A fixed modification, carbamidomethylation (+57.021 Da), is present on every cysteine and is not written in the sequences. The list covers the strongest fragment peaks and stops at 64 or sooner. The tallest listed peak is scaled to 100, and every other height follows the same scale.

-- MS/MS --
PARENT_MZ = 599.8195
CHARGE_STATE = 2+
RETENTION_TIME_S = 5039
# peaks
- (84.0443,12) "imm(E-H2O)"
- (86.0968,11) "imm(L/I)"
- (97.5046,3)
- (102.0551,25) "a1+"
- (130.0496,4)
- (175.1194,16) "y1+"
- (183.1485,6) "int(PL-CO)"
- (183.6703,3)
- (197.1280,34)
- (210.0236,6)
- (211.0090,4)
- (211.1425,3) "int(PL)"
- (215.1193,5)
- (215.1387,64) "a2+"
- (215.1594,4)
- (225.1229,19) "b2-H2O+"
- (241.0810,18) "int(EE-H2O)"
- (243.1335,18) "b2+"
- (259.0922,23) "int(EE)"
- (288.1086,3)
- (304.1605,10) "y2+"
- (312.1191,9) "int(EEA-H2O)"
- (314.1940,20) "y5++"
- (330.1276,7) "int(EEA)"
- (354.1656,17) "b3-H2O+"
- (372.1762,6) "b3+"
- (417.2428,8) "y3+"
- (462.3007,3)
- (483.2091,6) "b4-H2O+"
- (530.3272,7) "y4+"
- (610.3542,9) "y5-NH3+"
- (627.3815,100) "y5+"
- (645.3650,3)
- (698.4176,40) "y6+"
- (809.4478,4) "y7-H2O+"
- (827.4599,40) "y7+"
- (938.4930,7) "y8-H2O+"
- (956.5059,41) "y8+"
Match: ELEEAPLIER, probability 0.99
Mods: none
Precursor mass error: +0.3 ppm
Matched intensity: 89%
Cleavages seen: 8 of 9
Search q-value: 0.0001
Measured neutral mass: 1197.624 Da
Stretches of unproven order: E1-L2

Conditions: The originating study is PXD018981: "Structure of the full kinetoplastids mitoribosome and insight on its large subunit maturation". Species listed for the study: Leishmania tarentolae and Trypanosoma cruzi cruzi. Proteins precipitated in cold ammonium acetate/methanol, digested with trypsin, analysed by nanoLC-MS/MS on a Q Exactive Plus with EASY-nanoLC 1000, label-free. Proteolysis was carried out with trypsin.